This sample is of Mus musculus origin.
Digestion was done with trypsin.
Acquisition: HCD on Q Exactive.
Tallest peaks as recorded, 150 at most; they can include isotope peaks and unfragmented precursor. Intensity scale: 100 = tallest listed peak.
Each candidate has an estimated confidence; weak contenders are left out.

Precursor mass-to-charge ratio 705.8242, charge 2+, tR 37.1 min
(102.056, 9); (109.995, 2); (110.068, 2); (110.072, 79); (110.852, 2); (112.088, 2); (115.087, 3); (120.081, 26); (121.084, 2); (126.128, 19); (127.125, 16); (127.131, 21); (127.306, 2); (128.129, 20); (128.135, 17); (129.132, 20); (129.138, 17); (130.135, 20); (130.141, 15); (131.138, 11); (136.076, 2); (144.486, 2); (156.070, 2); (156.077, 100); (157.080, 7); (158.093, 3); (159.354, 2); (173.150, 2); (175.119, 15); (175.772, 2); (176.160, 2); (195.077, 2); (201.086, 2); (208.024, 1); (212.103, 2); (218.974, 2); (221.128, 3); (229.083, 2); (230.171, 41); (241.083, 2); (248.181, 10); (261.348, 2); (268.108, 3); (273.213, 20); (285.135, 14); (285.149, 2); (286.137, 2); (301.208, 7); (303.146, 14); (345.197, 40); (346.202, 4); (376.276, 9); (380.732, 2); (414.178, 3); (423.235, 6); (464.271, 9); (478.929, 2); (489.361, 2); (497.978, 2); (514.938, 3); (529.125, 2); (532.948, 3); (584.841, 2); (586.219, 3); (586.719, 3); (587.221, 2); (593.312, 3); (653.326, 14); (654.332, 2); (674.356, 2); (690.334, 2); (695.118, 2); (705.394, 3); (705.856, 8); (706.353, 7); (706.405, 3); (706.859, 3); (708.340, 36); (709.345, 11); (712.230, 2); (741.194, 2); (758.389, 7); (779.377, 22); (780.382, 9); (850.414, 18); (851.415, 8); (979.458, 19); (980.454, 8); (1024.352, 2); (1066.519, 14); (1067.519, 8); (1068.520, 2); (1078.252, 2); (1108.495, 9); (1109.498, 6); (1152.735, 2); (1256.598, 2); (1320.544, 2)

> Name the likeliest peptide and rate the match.
[TMT6plex]-AYEDAAEEFH
Conf.: near certain, 99%

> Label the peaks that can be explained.
imm E 102.056
imm H 110.072
imm F 120.081
imm F iso1 121.084
tag reporter 126.128
tag reporter 127.125
tag reporter 127.131
tag reporter 128.129
tag reporter 128.135
tag reporter 129.132
tag reporter 129.138
tag reporter 130.135
tag reporter 130.141
tag reporter 131.138
imm Y 136.076
y1 156.077
y1 iso1 157.080
AE internal 201.086
whole tag 230.171
a1 273.213
y2-H2O 285.135
y2-H2O iso1 286.137
b1 301.208
y2 303.146
y3-H2O 414.178
b2 464.271
b3 593.312
b4-H2O 690.334
b4 708.340
b4 iso1 709.345
b5 779.377
b5 iso1 780.382
b6 850.414
b6 iso1 851.415
b7 979.458
b7 iso1 980.454
b8 1108.495
b8 iso1 1109.498

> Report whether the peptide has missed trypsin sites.
There are none.

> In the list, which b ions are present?
b1, b2, b3, b4, b5, b6, b7 and b8.

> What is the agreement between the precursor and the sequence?
The theoretical m/z is 705.8224, which gives an error of +2.6 ppm.

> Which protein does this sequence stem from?
Calsequestrin-1 (Casq1, O09165), residues 196 to 205.